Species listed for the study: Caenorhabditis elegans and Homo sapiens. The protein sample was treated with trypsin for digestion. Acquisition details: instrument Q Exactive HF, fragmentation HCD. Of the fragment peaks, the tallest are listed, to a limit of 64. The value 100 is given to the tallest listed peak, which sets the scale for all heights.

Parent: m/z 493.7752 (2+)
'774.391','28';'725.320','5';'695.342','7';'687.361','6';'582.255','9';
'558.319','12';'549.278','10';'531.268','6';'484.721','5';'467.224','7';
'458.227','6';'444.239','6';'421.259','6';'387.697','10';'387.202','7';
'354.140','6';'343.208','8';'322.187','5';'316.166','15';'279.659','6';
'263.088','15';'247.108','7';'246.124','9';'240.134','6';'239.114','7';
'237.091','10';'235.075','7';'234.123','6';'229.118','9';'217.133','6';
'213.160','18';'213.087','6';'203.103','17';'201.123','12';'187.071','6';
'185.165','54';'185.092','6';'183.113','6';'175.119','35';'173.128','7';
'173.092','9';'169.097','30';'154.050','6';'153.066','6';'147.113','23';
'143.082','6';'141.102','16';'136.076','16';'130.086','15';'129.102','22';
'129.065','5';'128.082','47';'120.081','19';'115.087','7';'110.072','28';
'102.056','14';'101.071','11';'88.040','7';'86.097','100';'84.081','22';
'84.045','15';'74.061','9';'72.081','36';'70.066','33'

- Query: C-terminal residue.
  Arginine [R].

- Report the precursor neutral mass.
  985.536 Da. Working: subtract the proton mass 1.00728 from the m/z, then multiply by 2.

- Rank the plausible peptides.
  VISEHVFR
Est. probability: 99%
Not ruled out: none in contention

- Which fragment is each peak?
  72.081	immonium V
84.045	immonium E-H2O
86.097	immonium L/I
102.056	immonium E
110.072	immonium H
120.081	immonium F
173.128	int. IS-CO
175.119	y1
183.113	int. IS-H2O
185.165	a2
201.123	int. IS
213.160	b2
279.659	y4++
322.187	y2
354.140	int. SEH
387.697	y6++
421.259	y3
444.239	y7++
467.224	int. ISEH
558.319	y4
687.361	y5
774.391	y6

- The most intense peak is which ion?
  The peak at m/z 86.097 comes from immonium L/I, that is, the immonium ion of leucine or isoleucine.

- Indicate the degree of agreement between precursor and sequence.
  The theoretical value, m/z 493.7745, yields a relative error of +1.3 ppm.

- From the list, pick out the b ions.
  b2.

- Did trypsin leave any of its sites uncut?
  Zero missed sites.